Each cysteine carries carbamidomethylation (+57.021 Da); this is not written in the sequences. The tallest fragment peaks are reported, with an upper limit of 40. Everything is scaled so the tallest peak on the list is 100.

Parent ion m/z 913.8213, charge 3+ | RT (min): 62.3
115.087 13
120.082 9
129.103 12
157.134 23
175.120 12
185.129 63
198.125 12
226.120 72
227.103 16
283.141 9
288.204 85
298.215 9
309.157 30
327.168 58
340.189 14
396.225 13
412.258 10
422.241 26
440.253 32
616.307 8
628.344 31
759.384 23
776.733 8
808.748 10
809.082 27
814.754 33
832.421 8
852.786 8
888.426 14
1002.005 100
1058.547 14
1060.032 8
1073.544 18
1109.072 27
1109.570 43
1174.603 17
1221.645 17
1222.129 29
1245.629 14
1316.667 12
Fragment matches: 175.120 [y1], 288.204 [y2], 628.344 [y5], 759.384 [y6], 888.426 [y7], 1073.544 [y9], 1174.603 [y10], 1245.629 [y11], 1316.667 [y12], 832.421 [y15^2], 1002.005 [y18^2], 1058.547 [y19^2], 1109.072 [y20^2], 814.754 [y22^3], 185.129 [b2], 298.215 [b3], 157.134 [a2], 198.125 [int PQ-28], 226.120 [int PQ], 227.103 [int PE], 309.157 [int PQT-18], 327.168 [int PQT], 340.189 [int LPE], 440.253 [int LPQT], 120.082 [imm. F], 1109.570 [y20^2 iso1]
Candidate peptides:
- LALPQTLPEIFEAAATGKEMPQDLR (confidence 99%)
PTMs: none; Chemical formula: C122H199N31O38S; Calculated mass: 2738.4313 Da; Explained intensity: 80%; Cleavages seen: 15 of 24; Protein: Small glutamine-rich tetratricopeptide repeat-containing protein alpha (SGTA, O43765); Location: 52-76

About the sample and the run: Species sampled: Homo sapiens. Ions fragmented via HCD.